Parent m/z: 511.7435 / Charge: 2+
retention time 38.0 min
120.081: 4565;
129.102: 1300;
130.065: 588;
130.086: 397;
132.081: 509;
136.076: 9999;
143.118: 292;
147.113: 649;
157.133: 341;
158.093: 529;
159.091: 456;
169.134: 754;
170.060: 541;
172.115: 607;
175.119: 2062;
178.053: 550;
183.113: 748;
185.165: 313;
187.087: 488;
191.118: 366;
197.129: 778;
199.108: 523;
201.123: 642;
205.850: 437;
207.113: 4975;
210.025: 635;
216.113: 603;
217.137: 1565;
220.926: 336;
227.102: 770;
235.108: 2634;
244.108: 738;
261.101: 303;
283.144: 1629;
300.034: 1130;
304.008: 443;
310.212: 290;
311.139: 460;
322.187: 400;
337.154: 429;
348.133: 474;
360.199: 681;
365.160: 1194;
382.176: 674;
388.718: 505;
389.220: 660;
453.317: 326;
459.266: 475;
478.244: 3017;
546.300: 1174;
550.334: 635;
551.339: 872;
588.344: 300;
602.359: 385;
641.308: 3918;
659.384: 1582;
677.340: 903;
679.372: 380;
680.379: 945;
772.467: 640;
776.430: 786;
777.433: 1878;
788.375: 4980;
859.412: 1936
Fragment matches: 175.119 (y1) | 365.160 (y3) | 478.244 (y4) | 641.308 (y5) | 788.375 (y6) | 859.412 (y7) | 235.108 (b2) | 382.176 (b3) | 158.093 (y1-NH3) | 261.101 (y2-NH3) | 348.133 (y3-NH3) | 207.113 (a2) | 183.113 (internal LS-H2O) | 201.123 (internal LS) | 283.144 (internal FY-CO) | 311.139 (internal FY) | 120.081 (F immonium) | 136.076 (Y immonium)
Best candidate: YAFYLSCR
Match confidence: confident, 99%
PTMs: none
Calculated monoisotopic mass: 1021.4691 Da
Mass error: +3.2 ppm
Cleavages seen: 6 of 7
Protein match: NACHT, LRR and PYD domains-containing protein 2 (NLRP2, Q9NX02)
Protein positions: 241-248
Organism: Homo sapiens
Residues whose order the peaks leave open: S6-C7

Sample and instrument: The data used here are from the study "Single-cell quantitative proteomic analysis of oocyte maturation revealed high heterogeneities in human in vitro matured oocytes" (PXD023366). Organism(s): Homo sapiens. Single oocytes lysed in RapiGest, reduced with DTT, alkylated with iodoacetamide, digested with trypsin, desalted on StageTips; label-free LC-MS/MS on a Q Exactive HF. Sample conditions: material: oocyte (single cell); time: germinal vesicle stage; treatment: none (immature). Digestion was done with trypsin. MS/MS on Q Exactive HF, fragmentation by HCD.